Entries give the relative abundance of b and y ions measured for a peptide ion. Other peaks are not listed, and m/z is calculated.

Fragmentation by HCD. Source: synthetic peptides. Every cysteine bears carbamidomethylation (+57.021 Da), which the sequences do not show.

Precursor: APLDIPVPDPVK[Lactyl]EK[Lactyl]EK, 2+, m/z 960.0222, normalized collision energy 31
(147.1128 12) y1
(169.0972 29) b2
(276.1554 1) y2
(282.1812 9) b3
(397.2082 100) b4
(476.2715 6) y3
(510.2922 38) b5
(605.3141 7) y4
(607.3192 19) y9^2+
(706.4134 8) b7
(761.9218 2) y12^2+
(803.4662 1) b8
(805.4302 13) y5
(904.4986 3) y6
(918.4931 8) b9
(924.5037 4) y15^2+
(1001.5513 46) y7
(1015.5459 1) b10
(1114.6143 1) b11
(1116.5782 8) y8
(1213.6311 54) y9
(1312.6995 7) y10
(1409.7522 70) y11
(1443.7729 1) b13
(1522.8363 1) y12
(1637.8633 3) y13
(1750.9473 1) y14

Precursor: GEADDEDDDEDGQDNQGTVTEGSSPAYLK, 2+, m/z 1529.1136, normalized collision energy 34
(591.3501 100) y5
(678.3821 42) y6
(822.4356 74) y8
(1052.5259 43) y10
(1309.6635 34) y13

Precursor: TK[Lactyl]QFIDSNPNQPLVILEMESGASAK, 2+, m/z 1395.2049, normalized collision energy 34
(147.1128 8) y1
(218.1499 13) y2
(302.1711 96) b2
(305.1819 16) y3
(376.2191 8) y4
(430.2296 100) b3
(433.2405 27) y5
(520.2725 59) y6
(577.2980 60) b4
(649.3151 17) y7
(690.3821 18) b5
(780.3557 44) y8
(909.3982 43) y9
(1022.4823 64) y10
(1103.5367 8) b9
(1135.5664 56) y11
(1135.5723 56) b19^2+
(1234.6348 24) y12
(1444.7716 83) y14
(1555.7751 8) b13
(1767.9276 13) b15
(1783.9259 39) y17

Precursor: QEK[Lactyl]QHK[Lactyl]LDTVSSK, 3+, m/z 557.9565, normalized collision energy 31
(147.1128 96) y1
(161.0921 1) y3^2+
(234.1448 57) y2
(258.1085 16) b2
(261.1501 9) y5^2+
(293.6452 9) b4^2+
(318.6636 2) y6^2+
(321.1768 100) y3
(375.2056 3) y7^2+
(420.2453 18) y4
(458.2245 77) b3
(518.7747 7) b7^2+
(521.2930 73) y5
(543.7931 37) y9^2+
(586.2831 32) b4
(607.8224 3) y10^2+
(626.8120 4) b9^2+
(636.3199 94) y6
(707.8804 49) y11^2+
(723.3420 41) b5
(749.4039 63) y7
(772.4017 12) y12^2+
(949.5201 44) y8
(1036.5422 3) b7
(1086.5790 1) y9
(1151.5691 3) b8

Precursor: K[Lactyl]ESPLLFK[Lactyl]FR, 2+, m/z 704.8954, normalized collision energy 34
(175.1190 13) y1
(322.1874 9) y2
(330.1660 27) b2
(417.1980 39) b3
(496.8000 6) y7^2+
(522.3035 17) y3
(540.3160 1) y8^2+
(627.3348 3) b5
(669.3719 40) y4
(740.4189 1) b6
(782.4559 37) y5
(887.4873 1) b7
(895.5400 15) y6
(992.5928 92) y7
(1079.6248 100) y8
(1208.6674 26) y9

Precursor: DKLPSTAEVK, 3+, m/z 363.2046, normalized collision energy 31
(147.1128 69) y1
(179.1103 3) b3^2+
(223.6341 5) y4^2+
(227.6366 1) b4^2+
(244.1292 31) b2
(246.1812 67) y2
(271.1526 1) b5^2+
(274.1579 4) y5^2+
(357.2133 100) b3
(375.2238 20) y3
(422.7424 2) y8^2+
(446.2609 47) y4
(471.2505 1) b9^2+
(541.2980 9) b5
(547.3086 29) y5
(634.3406 6) y6
(642.3457 4) b6
(713.3828 4) b7
(731.3934 2) y7

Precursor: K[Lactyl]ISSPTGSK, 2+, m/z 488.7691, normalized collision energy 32
(147.1128 4) y1
(234.1448 3) y2
(291.1663 7) y3
(293.1658 1) b5^2+
(314.2074 12) b2
(372.2003 1) b7^2+
(392.2140 3) y4
(401.2395 5) b3
(488.2715 45) b4
(489.2667 56) y5
(576.2988 11) y6
(585.3243 1) b5
(663.3308 100) y7
(686.3719 1) b6
(743.3934 1) b7
(776.4149 19) y8
(830.4254 1) b8

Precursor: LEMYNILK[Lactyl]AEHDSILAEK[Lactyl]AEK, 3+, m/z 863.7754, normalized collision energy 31
(147.1128 14) y1
(243.1339 100) b2
(274.1579 1) y4^2+
(276.1554 10) y2
(347.1925 10) y3
(374.1744 19) b3
(537.2377 7) b4
(547.3086 10) y4
(639.3259 4) b10^2+
(651.2807 3) b5
(676.3512 7) y5
(747.3883 16) y6
(756.8807 3) y13^2+
(856.9387 26) y14^2+
(860.4724 9) y7
(913.4807 35) y15^2+
(970.0228 2) y16^2+
(1027.0442 21) y17^2+
(1060.5885 5) y9
(1108.5759 12) y18^2+
(1174.0962 22) y19^2+
(1312.6743 8) y11
(1512.7540 10) y13
(1712.8701 6) y14
(1825.9542 1) y15

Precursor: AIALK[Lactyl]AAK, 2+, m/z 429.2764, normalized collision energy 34
(147.1128 64) y1
(185.1284 45) b2
(218.1499 17) y2
(256.1656 9) b3
(289.1870 36) y3
(489.3031 42) y4
(602.3872 24) y5
(673.4243 100) y6
(786.5084 3) y7

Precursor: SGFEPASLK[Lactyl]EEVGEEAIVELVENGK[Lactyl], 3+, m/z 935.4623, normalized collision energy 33
(292.1292 37) b3
(421.1718 41) b4
(519.2409 51) y4
(618.3093 31) y5
(860.4360 70) y7
(959.5044 100) y8
(1072.5885 48) y9
(1247.5790 26) b11

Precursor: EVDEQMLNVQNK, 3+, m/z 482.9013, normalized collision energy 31
(147.1128 14) y1
(229.1183 9) b2
(244.6450 3) y4^2+
(261.1557 36) y2
(301.6665 2) y5^2+
(344.1452 9) b3
(358.2085 2) y6^2+
(389.2143 28) y3
(423.7287 1) y7^2+
(473.1878 13) b4
(487.7580 2) y8^2+
(488.2827 32) y4
(601.2464 25) b5
(602.3256 100) y5
(715.4097 34) y6
(732.2869 14) b6
(845.3710 2) b7
(846.4502 10) y7
(959.4139 1) b8
(974.5088 2) y8

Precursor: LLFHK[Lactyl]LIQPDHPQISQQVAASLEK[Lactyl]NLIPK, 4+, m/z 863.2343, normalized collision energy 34
(147.1128 33) y1
(227.1754 20) b2
(244.1656 100) y2
(357.2496 12) y3
(699.3811 10) b17^3+
(711.4188 18) b5
(784.4927 7) y6
(820.4514 9) b13^2+
(824.5029 17) b6
(876.9934 19) b14^2+
(913.5353 19) y7
(920.5094 18) b15^2+
(937.5870 15) b7
(984.5387 18) b16^2+
(1048.5680 39) b17^2+
(1065.6455 20) b8
(1098.1022 11) b18^2+
(1113.6514 11) y9
(1133.6207 9) b19^2+
(1184.6885 11) y10
(1255.7256 15) y11

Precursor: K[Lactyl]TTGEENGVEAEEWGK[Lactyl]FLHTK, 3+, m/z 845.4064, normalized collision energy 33
(147.1128 88) y1
(248.1605 46) y2
(385.2194 87) y3
(403.2187 28) b3
(498.3035 48) y4
(559.2540 39) b10^2+
(645.3719 56) y5
(845.4880 31) y6
(902.5094 100) y7
(1088.5887 82) y8
(1117.5007 43) b10
(1346.6740 45) y10
(1417.7111 37) y11